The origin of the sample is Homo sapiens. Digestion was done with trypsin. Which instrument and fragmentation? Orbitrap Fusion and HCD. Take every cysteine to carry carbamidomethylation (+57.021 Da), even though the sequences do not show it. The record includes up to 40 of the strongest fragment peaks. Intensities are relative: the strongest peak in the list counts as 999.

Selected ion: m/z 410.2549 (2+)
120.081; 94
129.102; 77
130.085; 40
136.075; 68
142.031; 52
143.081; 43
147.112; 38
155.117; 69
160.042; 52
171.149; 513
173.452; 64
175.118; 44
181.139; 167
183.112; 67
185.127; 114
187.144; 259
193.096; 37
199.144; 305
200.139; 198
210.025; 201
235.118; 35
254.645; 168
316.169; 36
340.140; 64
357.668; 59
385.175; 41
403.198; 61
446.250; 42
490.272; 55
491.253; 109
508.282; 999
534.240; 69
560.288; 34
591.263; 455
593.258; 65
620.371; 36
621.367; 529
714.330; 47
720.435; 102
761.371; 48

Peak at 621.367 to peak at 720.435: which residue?
The gap is 99.068, which matches valine (V), residue mass 99.068.

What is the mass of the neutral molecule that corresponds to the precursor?
818.495 Da, found by subtracting 1.00728 from the m/z and multiplying the difference by 2.

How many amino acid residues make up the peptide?
7 residues in total.

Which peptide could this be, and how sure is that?
VVIPTER[Label:13C(6)] (98%)

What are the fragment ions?
171.149	a2
181.139	y1
199.144	b2
254.645	y4(2+)
490.272	y4-H2O
491.253	y4-NH3
508.282	y4
621.367	y5
720.435	y6

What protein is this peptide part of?
U2 snRNP-associated SURP motif-containing protein (U2SURP, O15042), residues 419 to 425.